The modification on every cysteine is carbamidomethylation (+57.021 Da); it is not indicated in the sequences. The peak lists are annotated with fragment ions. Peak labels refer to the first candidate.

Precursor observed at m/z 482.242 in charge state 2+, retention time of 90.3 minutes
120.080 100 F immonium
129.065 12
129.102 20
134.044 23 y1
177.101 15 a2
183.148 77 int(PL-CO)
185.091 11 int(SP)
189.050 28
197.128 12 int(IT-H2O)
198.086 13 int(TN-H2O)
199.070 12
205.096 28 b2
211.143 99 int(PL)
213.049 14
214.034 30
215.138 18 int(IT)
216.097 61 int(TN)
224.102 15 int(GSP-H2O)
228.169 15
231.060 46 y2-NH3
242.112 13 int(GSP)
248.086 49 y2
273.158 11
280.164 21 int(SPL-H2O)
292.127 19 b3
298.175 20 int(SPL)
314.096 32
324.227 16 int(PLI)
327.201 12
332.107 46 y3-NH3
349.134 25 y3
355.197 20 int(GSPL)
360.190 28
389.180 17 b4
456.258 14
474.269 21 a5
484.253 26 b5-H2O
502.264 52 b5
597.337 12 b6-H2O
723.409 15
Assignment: FGSPLITND, confident
Chemical formula: C43H66N10O15
Share of listed intensity explained: 78%
Cleavages seen: 7 of 8
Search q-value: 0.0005
Species: Bacillus subtilis
Neutral mass: 962.469 Da
Order not fixed by the main ion series: F1-G2

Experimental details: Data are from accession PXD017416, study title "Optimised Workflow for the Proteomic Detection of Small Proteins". Sample: Bacillus subtilis subsp. subtilis str. 168. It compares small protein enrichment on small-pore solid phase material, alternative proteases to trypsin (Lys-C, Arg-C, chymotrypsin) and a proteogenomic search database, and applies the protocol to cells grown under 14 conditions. Recorded for this sample: strain: 168 trp+; material: cells (intracellular proteins); extract: Lys-C digest; method: Q Exactive, HCD. Digest: trypsin. Fragmentation used: HCD.